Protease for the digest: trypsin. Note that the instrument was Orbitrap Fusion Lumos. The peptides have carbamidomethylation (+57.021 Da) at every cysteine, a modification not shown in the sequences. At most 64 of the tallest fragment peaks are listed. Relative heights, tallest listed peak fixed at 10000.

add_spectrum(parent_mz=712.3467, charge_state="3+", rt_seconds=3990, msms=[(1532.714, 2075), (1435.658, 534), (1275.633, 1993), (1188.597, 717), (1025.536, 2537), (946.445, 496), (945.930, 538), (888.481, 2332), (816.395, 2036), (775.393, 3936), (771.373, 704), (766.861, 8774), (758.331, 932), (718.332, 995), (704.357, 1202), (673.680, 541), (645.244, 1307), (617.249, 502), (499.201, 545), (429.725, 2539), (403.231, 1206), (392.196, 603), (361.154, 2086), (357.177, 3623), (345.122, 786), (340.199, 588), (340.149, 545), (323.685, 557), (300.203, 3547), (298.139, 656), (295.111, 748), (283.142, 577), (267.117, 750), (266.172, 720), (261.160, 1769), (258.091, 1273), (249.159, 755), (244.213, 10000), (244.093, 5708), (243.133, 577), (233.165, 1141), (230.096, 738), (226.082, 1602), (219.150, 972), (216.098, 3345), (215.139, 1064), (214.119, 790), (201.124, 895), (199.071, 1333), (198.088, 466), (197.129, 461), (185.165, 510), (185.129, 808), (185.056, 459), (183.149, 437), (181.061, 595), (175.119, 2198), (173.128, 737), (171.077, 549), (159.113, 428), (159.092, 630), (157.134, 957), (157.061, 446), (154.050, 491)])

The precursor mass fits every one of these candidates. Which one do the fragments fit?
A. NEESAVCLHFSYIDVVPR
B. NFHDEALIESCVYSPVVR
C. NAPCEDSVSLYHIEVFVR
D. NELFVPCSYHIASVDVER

NELFVPCSYHIASVDVER, candidate D. Per candidate, the matched b and y ions number 2 for A, 1 for B, 2 for C and 15 for D.

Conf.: 99%
Peak assignments:
| m/z | ion |
|---|---|
| 157.134 | IA-CO internal |
| 175.119 | y1 |
| 185.129 | IA internal |
| 197.129 | VP internal |
| 215.139 | EL-CO internal |
| 216.098 | a2 |
| 226.082 | b2-H2O |
| 230.096 | PC-CO internal |
| 233.165 | LF-CO internal |
| 243.133 | EL internal |
| 244.093 | b2 |
| 258.091 | PC internal |
| 261.160 | LF internal |
| 340.149 | b3-NH3 |
| 345.122 | PCS internal |
| 357.177 | b3 |
| 403.231 | y3 |
| 645.244 | PCSYH internal |
| 704.357 | y6 |
| 718.332 | y12²⁺ |
| 758.331 | PCSYHI internal |
| 766.861 | y13²⁺ |
| 775.393 | y7 |
| 816.395 | y14²⁺ |
| 888.481 | y8 |
| 1025.536 | y9 |
| 1188.597 | y10 |
| 1275.633 | y11 |
| 1435.658 | y12 |
| 1532.714 | y13 |